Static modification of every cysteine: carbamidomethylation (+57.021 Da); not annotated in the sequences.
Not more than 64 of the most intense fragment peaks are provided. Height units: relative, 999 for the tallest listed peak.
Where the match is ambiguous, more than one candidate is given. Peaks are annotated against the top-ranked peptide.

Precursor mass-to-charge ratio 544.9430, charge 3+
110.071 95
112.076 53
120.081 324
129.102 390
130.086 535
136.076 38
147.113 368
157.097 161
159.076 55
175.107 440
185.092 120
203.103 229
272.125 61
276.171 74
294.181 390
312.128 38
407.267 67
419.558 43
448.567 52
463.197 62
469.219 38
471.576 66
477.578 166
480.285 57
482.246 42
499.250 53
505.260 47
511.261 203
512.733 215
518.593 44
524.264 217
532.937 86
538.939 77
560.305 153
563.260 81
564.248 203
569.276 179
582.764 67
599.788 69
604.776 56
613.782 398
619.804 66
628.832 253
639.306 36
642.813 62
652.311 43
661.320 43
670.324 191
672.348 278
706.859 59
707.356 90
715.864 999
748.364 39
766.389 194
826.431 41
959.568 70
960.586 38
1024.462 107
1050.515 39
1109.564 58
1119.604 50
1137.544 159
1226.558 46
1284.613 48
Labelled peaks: y1 = 147.113, y2 = 294.181, y3 = 407.267, y8 = 959.568, y8++ = 480.285, y9 = 1119.604, y9++ = 560.305, y10++ = 628.832, y11++ = 672.348, y11+++ = 448.567, y12++ = 715.864, y12+++ = 477.578, y13++ = 766.389, y13+++ = 511.261, b2 = 203.103, b10++ = 564.248, b11 = 1226.558, b11++ = 613.782, b12++ = 670.324, y1-H2O = 129.102, y1-NH3 = 130.086, y2-H2O = 276.171, y12-H2O++ = 706.859, y12-NH3++ = 707.356, b2-H2O = 185.092, b3-H2O = 272.125, b11-H2O++ = 604.776, b12-H2O++ = 661.320, a2 = 175.107, prec-H2O+++ = 538.939, internal SSH = 312.128, immonium H = 110.071, immonium F = 120.081
Leading candidate: TTSSHCPREAVIFK [near certain]
Mods: only the fixed ones
Formula: C70H113N21O22S
Theoretical neutral mass: 1631.8090 Da
Precursor mass error: -1.1 ppm
Bond coverage: 10 of 13
Measured neutral mass: 1631.807 Da

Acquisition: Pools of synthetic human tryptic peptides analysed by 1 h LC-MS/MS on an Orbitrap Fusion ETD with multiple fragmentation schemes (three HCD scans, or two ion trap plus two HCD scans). Fragmented using HCD. Sample: chemically synthesised peptides.